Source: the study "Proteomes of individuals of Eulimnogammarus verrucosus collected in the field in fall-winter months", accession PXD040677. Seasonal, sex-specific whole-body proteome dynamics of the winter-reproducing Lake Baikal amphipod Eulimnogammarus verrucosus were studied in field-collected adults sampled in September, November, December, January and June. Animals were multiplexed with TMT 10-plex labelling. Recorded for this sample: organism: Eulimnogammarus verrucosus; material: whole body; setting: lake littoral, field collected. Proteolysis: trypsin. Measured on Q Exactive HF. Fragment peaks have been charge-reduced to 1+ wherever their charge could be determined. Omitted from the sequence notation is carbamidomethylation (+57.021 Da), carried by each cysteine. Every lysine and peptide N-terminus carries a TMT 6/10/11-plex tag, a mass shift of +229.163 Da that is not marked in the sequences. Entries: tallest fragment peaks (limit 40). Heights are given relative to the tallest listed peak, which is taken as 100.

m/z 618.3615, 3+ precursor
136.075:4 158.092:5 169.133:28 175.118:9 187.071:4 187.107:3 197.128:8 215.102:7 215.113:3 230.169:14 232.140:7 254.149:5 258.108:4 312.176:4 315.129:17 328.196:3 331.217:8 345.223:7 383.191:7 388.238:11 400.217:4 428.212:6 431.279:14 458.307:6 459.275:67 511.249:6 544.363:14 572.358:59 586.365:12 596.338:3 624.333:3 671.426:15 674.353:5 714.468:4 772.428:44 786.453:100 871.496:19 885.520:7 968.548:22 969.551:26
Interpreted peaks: 158.09 [y1-NH3] | 169.13 [internal-VP-CO] | 175.12 [y1] | 187.07 [internal-GE] | 187.11 [internal-VD-CO] | 197.13 [internal-VP] | 215.10 [internal-VD] | 215.11 [y2-NH3] | 230.17 [cleaved tag] | 232.14 [y2] | 254.15 [internal-PVG] | 258.11 [internal-EQ] | 315.13 [internal-GEQ] | 328.20 [y3-NH3] | 331.22 [b1] | 345.22 [y3] | 383.19 [internal-PVGE] | 388.24 [b2] | 428.21 [internal-GEQI] | 431.28 [a3] | 458.31 [y4] | 459.28 [b3] | 511.25 [internal-PVGEQ] | 544.36 [a4] | 572.36 [b4] | 586.37 [y5] | 624.33 [internal-PVGEQI] | 671.43 [b5] | 772.43 [y7] | 786.45 [b6] | 871.50 [y8] | 885.52 [b7] | 968.55 [y9] | 969.55 [y9 13C]
What it could be:
#1 TGAIVDVPVGEQILGR (secure)
Modified residues: only the fixed ones
Formula: C79[13C]4H142N21[15N]O25
Monoisotopic mass: 1852.0621 Da
Error: +0.3 ppm
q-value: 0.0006
Measured neutral mass: 1852.063 Da
Residues the ladder does not order: G10-E11